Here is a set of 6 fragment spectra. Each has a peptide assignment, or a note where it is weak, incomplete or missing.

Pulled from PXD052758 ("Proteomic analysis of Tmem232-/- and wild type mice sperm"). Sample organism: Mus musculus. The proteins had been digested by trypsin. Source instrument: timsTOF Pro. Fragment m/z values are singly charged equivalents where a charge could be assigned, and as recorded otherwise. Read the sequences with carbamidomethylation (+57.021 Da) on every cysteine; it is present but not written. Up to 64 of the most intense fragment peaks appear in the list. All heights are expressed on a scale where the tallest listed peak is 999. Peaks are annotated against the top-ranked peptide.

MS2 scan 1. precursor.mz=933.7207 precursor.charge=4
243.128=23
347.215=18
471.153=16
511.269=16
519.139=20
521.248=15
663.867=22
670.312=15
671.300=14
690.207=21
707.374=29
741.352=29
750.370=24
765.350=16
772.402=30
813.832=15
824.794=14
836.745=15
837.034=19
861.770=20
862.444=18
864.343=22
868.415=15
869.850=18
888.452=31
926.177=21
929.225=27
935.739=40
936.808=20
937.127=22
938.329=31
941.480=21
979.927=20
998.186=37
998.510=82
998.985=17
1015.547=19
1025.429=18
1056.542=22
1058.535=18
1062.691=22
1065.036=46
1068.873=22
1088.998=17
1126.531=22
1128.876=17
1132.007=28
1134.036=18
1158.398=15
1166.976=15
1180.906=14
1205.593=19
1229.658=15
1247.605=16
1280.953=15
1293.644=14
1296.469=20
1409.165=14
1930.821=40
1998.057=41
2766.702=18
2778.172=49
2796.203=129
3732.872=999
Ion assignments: 1229.658 is y11 | 663.867 is y12^2 | 670.312 is b6 | 741.352 is b7 | 1247.605 is b12 | 929.225 is prec-18^4
Putative peptide: SPVEQEAPLQAPESHFETIVDTPPIHEVQPAPNK (prob. 60%)

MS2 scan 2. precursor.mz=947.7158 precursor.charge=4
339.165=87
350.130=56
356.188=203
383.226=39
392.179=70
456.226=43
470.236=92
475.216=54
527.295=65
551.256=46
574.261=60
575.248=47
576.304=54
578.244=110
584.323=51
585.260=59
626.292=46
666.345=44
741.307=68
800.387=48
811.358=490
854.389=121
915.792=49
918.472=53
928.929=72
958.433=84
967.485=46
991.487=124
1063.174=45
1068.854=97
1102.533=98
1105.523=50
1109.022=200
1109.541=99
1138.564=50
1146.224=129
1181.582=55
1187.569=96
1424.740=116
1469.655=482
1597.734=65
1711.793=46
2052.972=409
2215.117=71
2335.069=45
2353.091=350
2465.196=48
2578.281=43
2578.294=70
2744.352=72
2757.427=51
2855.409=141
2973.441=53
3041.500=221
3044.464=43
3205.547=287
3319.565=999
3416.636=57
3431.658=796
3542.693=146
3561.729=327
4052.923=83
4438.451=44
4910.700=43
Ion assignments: 470.236 is y4 | 585.260 is y5 | 811.358 is y7 | 958.433 is y8 | 1469.655 is y13 | 928.929 is y16^2 | 2052.972 is y18 | 2353.091 is y20 | 2855.409 is y24 | 1068.854 is y27^3 | 3319.565 is y28 | 1187.569 is y30^3 | 2335.069 is y20-18 | 3542.693 is y30-18 | 339.165 is b3-17 | 800.387 is b7-18 | 392.179 is LDY internal | 456.226 is PVQM internal | 527.295 is YLIH internal | 584.323 is PVQMK internal
Putative peptide: NLQLDYADLYLIHYPVQMKPGEDLFPEDEHGK (prob. 90%)
Precursor error: +2.7 ppm

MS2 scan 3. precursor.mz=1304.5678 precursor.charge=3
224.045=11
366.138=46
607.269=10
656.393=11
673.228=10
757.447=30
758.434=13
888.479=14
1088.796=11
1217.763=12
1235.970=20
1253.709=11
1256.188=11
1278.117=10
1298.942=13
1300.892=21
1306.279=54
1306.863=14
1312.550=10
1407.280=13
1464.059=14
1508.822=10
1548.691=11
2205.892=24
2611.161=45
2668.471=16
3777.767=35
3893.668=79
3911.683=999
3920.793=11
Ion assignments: 656.393 is y6 | 757.447 is y7 | 888.479 is y8 | 3911.683 is prec
Putative peptide: IDEPNTPYHNM[Oxidation]IGDDEDAYSDSEGNEVMTPDILAK (prob. 35%); or IDEPNTPYHNMIGDDEDAYSDSEGNEVM[Oxidation]TPDILAK (prob. 20%)
The peaks do not settle the modification site.

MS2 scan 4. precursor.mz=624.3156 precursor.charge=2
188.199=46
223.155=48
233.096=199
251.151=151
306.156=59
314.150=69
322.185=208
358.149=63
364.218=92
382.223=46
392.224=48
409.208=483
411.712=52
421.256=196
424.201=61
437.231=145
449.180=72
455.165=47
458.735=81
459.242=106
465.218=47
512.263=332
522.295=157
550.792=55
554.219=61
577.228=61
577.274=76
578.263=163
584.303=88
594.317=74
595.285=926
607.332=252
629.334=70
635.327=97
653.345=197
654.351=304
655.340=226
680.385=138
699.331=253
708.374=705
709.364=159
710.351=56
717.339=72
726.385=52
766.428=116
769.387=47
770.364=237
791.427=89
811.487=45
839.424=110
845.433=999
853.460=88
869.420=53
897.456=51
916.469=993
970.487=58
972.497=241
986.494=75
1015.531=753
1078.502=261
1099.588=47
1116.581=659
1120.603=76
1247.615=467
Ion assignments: 409.208 is y3 | 595.285 is y4 | 708.374 is y5 | 845.433 is y6 | 916.469 is y7 | 458.735 is y7^2 | 1015.531 is y8 | 1116.581 is y9 | 233.096 is b2 | 653.345 is b6 | 839.424 is b7 | 986.494 is b8 | 577.274 is y4-18 | 578.263 is y4-17 | 314.150 is b3-18 | 635.327 is b6-18 | 223.155 is HL-28 internal | 251.151 is HL internal | 322.185 is AHL internal | 421.256 is VAHL internal | 437.231 is HLW internal | 449.180 is WFD internal
Putative peptide: MTVAHLWFDK (prob. 99%)
Precursor error: -0.2 ppm

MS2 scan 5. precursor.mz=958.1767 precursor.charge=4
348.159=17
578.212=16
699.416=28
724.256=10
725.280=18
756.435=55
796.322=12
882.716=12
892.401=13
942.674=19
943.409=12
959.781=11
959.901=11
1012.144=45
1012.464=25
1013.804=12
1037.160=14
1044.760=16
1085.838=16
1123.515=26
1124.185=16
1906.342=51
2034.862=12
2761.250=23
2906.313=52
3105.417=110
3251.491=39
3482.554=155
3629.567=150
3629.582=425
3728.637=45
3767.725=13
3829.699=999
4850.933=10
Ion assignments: 699.416 is y6 | 756.435 is y7 | 882.716 is y23^3 | 2906.313 is y25 | 3105.417 is y27 | 3482.554 is y30 | 3629.567 is y31 | 3728.637 is y32 | 348.159 is b3 | 578.212 is b5 | 725.280 is b6 | 796.322 is b7 | 3829.699 is prec
Putative peptide: TVM[Oxidation]DDFAQFLDTCCKAADKDTCFSTEGPNLVTR (prob. 90%)
Precursor error: +1.0 ppm

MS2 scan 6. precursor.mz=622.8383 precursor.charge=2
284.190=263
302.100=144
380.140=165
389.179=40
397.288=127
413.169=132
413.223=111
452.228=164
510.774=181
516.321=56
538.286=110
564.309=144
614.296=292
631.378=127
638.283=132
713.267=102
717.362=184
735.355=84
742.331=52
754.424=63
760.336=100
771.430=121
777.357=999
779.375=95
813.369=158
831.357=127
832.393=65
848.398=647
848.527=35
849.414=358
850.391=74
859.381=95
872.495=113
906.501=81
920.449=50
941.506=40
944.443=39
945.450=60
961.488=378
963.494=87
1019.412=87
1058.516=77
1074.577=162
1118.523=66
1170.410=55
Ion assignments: 413.223 is y3 | 614.296 is y5 | 777.357 is y6 | 389.179 is y6^2 | 848.398 is y7 | 961.488 is y8 | 1074.577 is y9 | 284.190 is b3 | 631.378 is b6 | 760.336 is y6-17 | 831.357 is y7-17 | 944.443 is y8-17 | 564.309 is y10-18^2
Putative peptide: VAILAYNSHTR (prob. 99%)
Precursor error: -4.2 ppm